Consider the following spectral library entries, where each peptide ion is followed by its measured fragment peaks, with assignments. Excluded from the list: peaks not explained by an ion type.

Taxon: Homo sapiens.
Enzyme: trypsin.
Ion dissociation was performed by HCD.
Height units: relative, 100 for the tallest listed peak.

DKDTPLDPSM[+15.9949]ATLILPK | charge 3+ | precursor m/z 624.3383
1086.628:5.0 (y10)
1022.636:3.3 (y10-CH4SO)
989.573:7.4 (y9)
970.460:4.5 (b9+i)
969.460:4.5 (b9)
951.451:5.1 (b9-H2O)
925.573:3.8 (y9-CH4SO)
902.543:10.3 (y8)
838.540:5.7 (y8-CH4SO)
785.372:53.6 (b7)
767.362:10.0 (b7-H2O)
755.507:26.5 (y7)
684.469:18.2 (y6)
670.344:13.8 (b6)
652.333:6.4 (b6-H2O)
617.301:5.1 (internal PSM[+15.9949]ATL)
583.421:9.5 (y5)
557.262:6.0 (b5)
543.819:23.3 (y10²⁺)
539.251:3.3 (b5-H2O)
534.813:5.0 (y10-H2O²⁺)
511.819:4.0 (y10-CH4SO²⁺)
470.337:9.3 (y4)
460.207:40.6 (b4)
442.193:12.6 (b4-H2O)
432.211:4.7 (a4)
427.223:7.4 (internal DTPL)
403.166:5.5 (internal PSM[+15.9949]A)
399.263:8.0 (internal ATLI)
359.159:10.1 (b3)
357.252:27.1 (y3)
345.178:3.6 (internal KDT)
341.148:8.8 (b3-H2O)
332.129:5.5 (internal PSM[+15.9949])
328.224:5.0 (internal TLI)
326.173:35.3 (internal PLD)
286.178:3.7 (internal ATL)
268.167:7.4 (internal ATL-H2O)
244.167:100.0 (y2)
244.131:8.8 (b2)
226.156:15.5 (y2-H2O)
226.121:14.0 (b2-H2O)
219.081:3.9 (internal M[+15.9949]A)
215.140:4.5 (internal TL)
211.145:7.3 (internal PL)
187.145:3.2 (internal TL-CO)
185.093:11.3 (internal PS)
183.150:11.3 (internal PL-CO)
167.082:5.9 (internal PS-H2O)
157.098:7.9 (internal PS-CO)
147.114:13.7 (y1)
130.087:5.8 (y1-NH3)
129.103:26.9 (y1-H2O)
Match probability: 0.99

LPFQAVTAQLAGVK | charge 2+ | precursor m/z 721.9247
1232.710:54.8 (y12)
1085.614:62.6 (y11)
1068.607:14.7 (y11-NH3)
957.567:100.0 (y10)
886.540:82.0 (y9)
787.467:91.6 (y8)
757.423:13.9 (b7)
686.422:39.3 (y7)
543.293:12.7 (internal PFQAV)
486.273:15.1 (b4)
444.226:47.8 (internal PFQA)
374.241:20.3 (y4)
373.188:53.4 (internal PFQ)
358.212:16.1 (b3)
347.169:8.8 (internal FQA)
303.204:15.8 (y3)
276.134:19.6 (internal FQ)
245.129:44.7 (internal PF)
242.150:9.1 (internal QL)
217.134:52.5 (internal PF-CO)
211.144:49.6 (b2)
200.103:10.6 (internal QA)
183.150:57.8 (a2)
147.113:38.4 (y1)
130.087:8.7 (y1-NH3)
129.103:20.1 (y1-H2O)
120.081:76.7 (immonium F)
Match probability: 0.99

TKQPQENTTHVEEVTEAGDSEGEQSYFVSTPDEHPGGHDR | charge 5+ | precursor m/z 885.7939
1522.682:9.0 (b13)
1348.078:12.1 (b25-NH3²⁺)
1304.561:40.4 (y12)
1217.513:15.2 (y11)
1184.518:16.9 (b22²⁺)
1165.994:9.8 (y21²⁺)
1155.998:15.4 (b21²⁺)
1116.481:82.6 (y10)
1091.484:9.1 (b20²⁺)
1082.485:10.9 (b20-H2O²⁺)
1047.969:17.2 (b19²⁺)
1029.442:8.6 (y18²⁺)
990.961:12.6 (b18²⁺+i)
990.463:9.1 (b18²⁺)
965.422:13.5 (y17²⁺+i)
964.920:9.3 (y17²⁺)
956.417:9.3 (y17-NH3²⁺)
926.435:28.0 (b16²⁺)
917.926:17.3 (b16-NH3²⁺)
904.400:23.2 (y8)
900.889:20.8 (y16²⁺)
861.911:12.6 (b15²⁺)
857.386:33.3 (y15²⁺)
852.906:21.6 (b15-H2O²⁺)
811.388:7.0 (b14²⁺)
775.853:66.5 (y14²⁺)
775.355:18.8 (y7)
761.854:19.0 (b13²⁺)
702.319:56.2 (y13²⁺)
652.782:49.4 (y12²⁺)
638.300:100.0 (y6)
609.265:18.3 (y11²⁺)
558.743:56.8 (y10²⁺)
479.188:13.1 (internal PDEH)
398.171:13.8 (internal SYF)
358.208:50.6 (b3)
340.197:6.8 (b3-H2O)
311.138:16.3 (y6-NH3²⁺)
274.104:9.6 (internal SEG)
260.087:6.8 (internal GDS)
258.108:6.7 (internal QE)
251.102:17.8 (internal SY)
247.144:16.8 (internal FV)
231.097:7.1 (internal TE)
230.150:37.6 (b2)
223.108:13.3 (internal SY-CO)
219.149:17.0 (internal FV-CO)
217.082:15.4 (internal SE)
216.098:9.2 (internal NT)
199.071:10.1 (internal SE-H2O)
198.087:10.8 (internal NT-H2O)
187.071:22.1 (internal EG)
175.119:22.3 (y1)
136.076:27.2 (immonium Y)
120.081:24.2 (immonium F)
Match probability: 0.99